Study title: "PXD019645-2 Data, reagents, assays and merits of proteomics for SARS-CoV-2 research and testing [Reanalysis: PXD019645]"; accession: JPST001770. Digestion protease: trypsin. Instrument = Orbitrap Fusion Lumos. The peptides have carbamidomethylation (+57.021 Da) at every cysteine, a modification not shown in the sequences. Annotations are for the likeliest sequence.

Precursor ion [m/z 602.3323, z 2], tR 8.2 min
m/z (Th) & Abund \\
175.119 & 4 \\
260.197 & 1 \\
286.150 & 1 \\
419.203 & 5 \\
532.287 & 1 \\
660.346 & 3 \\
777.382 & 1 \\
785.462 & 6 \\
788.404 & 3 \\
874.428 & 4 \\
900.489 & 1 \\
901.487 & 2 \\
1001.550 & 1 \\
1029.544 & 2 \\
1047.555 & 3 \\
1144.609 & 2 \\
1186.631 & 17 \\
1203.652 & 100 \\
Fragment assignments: 175.119: y1+, 785.462: y6+, 900.489: y7+, 1047.555: y8+, 419.203: b3+, 532.287: b4+, 660.346: b5+, 788.404: b6+, 901.487: b7+, 1029.544: b8+, 286.150: y2-NH3+, 1001.550: a8+, 1203.652: precursor+
Suggested sequence: RFDLQQLQR [99%]
PTMs: none
Calculated monoisotopic mass: 1202.6520 Da
Mass error: -1.6 ppm
Cleavages seen: 8 of 8
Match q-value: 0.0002
Measured neutral mass: 1202.650 Da
Order not fixed by the main ion series: none